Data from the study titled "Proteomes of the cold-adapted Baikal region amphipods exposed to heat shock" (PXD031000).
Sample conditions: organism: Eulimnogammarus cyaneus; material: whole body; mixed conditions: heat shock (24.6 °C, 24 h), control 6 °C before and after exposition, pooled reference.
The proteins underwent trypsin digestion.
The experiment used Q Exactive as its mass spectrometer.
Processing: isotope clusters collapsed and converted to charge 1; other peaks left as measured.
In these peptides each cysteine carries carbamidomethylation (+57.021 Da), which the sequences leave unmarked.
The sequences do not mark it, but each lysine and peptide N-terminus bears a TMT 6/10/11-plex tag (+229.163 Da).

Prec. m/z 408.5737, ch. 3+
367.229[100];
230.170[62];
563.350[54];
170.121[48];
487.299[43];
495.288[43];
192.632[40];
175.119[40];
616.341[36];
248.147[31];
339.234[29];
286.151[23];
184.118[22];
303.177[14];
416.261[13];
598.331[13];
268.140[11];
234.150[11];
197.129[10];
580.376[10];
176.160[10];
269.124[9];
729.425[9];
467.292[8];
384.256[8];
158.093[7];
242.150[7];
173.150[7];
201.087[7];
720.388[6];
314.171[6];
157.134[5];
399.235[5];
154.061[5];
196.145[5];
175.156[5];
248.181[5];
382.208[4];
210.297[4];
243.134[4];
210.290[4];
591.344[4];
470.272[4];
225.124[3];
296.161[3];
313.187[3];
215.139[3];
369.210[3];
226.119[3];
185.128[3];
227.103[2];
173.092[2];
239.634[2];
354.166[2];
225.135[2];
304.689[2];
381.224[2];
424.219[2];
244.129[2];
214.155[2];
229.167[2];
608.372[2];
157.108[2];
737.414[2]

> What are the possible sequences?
{"HQLEALQR": "99%"}

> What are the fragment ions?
{"y1+": 175.119, "y2+": 303.177, "y3+": 416.261, "y4+": 487.299, "y5+": 616.341, "y6+": 729.425, "b1+": 367.229, "b1++": 184.118, "b2+": 495.288, "b2++": 248.147, "b3+": 608.372, "b3++": 304.689, "b4+": 737.414, "b4++": 369.210, "y1-H2O+": 157.108, "y1-NH3+": 158.093, "y2-NH3+": 286.151, "y3-NH3+": 399.235, "y4-NH3+": 470.272, "y5-H2O+": 598.331, "b2-NH3++": 239.634, "b3-NH3+": 591.344, "b4-NH3+": 720.388, "a1+": 339.234, "a2+": 467.292, "a3+": 580.376, "int(AL-CO)": 157.134, "int(EA-CO)": 173.092, "int(AL)": 185.128, "int(EA)": 201.087, "int(QL-CO)": 214.155, "int(LE-CO)": 215.139, "int(LE-H2O)": 225.124, "int(QL)": 242.150, "int(LE)": 243.134, "int(LEA-H2O)": 296.161, "int(ALQ)": 313.187, "int(LEA)": 314.171, "intact tag": 230.170}

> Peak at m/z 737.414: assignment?
m/z 737.414 is due to b4+, that is, the first 4 residues (HQLE), charge 1+.

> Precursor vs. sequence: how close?
A theoretical m/z of 408.5734 puts the error at +0.6 ppm.